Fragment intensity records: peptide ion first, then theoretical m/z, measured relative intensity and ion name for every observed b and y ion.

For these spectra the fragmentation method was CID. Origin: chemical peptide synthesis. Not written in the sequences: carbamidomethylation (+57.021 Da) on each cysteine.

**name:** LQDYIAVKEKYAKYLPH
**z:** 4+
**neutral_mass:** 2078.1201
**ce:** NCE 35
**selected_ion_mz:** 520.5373
| mass/charge | height | annotation |
| ---: | ---: | ---: |
| 242.150 | 40 | b(2) |
| 482.942 | 20 | y(12)³⁺ |
| 510.287 | 10 | y(8)²⁺ |
| 574.809 | 80 | y(9)²⁺ |
| 613.333 | 999 | y(15)³⁺ |
| 638.856 | 20 | y(10)²⁺ |
| 656.019 | 290 | y(16)³⁺ |
| 688.390 | 20 | y(11)²⁺ |
| 723.909 | 40 | y(12)²⁺ |
| 780.451 | 20 | y(13)²⁺ |

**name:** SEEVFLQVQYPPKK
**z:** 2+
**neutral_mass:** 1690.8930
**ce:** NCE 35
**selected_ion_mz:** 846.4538
| mass/charge | height | annotation |
| ---: | ---: | ---: |
| 275.208 | 10 | y(2) |
| 346.124 | 170 | b(3) |
| 372.261 | 80 | y(3) |
| 430.255 | 10 | y(7)²⁺ |
| 445.193 | 160 | b(4) |
| 469.313 | 999 | y(4) |
| 494.285 | 10 | y(8)²⁺ |
| 550.827 | 40 | y(9)²⁺ |
| 592.261 | 140 | b(5) |
| 624.361 | 120 | y(10)²⁺ |
| 632.377 | 370 | y(5) |
| 673.895 | 320 | y(11)²⁺ |
| 705.345 | 150 | b(6) |
| 738.417 | 290 | y(12)²⁺ |
| 760.435 | 260 | y(6) |
| 773.401 | 60 | b(13)²⁺ |
| 833.404 | 90 | b(7) |
| 859.504 | 509 | y(7) |
| 932.472 | 240 | b(8) |
| 987.562 | 739 | y(8) |
| 1060.531 | 180 | b(9) |
| 1100.646 | 579 | y(9) |
| 1223.594 | 769 | b(10) |
| 1247.715 | 729 | y(10) |
| 1320.647 | 50 | b(11) |
| 1346.783 | 60 | y(11) |
| 1417.700 | 20 | b(12) |
| 1475.826 | 40 | y(12) |
| 1545.795 | 70 | b(13) |

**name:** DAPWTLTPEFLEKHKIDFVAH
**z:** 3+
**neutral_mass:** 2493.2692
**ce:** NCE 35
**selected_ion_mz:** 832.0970
| mass/charge | height | annotation |
| ---: | ---: | ---: |
| 284.124 | 61 | b(3) |
| 470.203 | 15 | b(4) |
| 473.251 | 61 | y(4) |
| 684.335 | 31 | b(6) |
| 701.362 | 31 | y(6) |
| 742.406 | 15 | y(12)²⁺ |
| 764.888 | 999 | b(13)²⁺ |
| 785.383 | 31 | b(7) |
| 855.454 | 277 | y(14)²⁺ |
| 897.465 | 61 | b(15)²⁺ |
| 905.978 | 430 | y(15)²⁺ |
| 954.007 | 61 | b(16)²⁺ |
| 962.520 | 307 | y(16)²⁺ |
| 966.516 | 46 | y(8) |
| 1013.044 | 522 | y(17)²⁺ |
| 1106.083 | 399 | y(18)²⁺ |
| 1134.589 | 46 | b(19)²⁺ |
| 1154.610 | 246 | y(19)²⁺ |
| 1170.107 | 169 | b(20)²⁺ |

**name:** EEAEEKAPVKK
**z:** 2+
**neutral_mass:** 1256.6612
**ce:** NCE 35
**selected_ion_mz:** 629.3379
| mass/charge | height | annotation |
| ---: | ---: | ---: |
| 259.092 | 104 | b(2) |
| 330.130 | 125 | b(3) |
| 400.255 | 62 | y(7)²⁺ |
| 464.777 | 83 | y(8)²⁺ |
| 471.329 | 479 | y(4) |
| 500.295 | 999 | y(9)²⁺ |
| 542.366 | 291 | y(5) |
| 556.285 | 708 | b(10)²⁺ |
| 564.817 | 687 | y(10)²⁺ |
| 588.215 | 354 | b(5) |
| 670.461 | 250 | y(6) |
| 787.347 | 250 | b(7) |
| 799.504 | 312 | y(7) |
| 884.400 | 83 | b(8) |
| 928.546 | 312 | y(8) |
| 983.468 | 375 | b(9) |
| 999.583 | 104 | y(9) |
| 1111.563 | 416 | b(10) |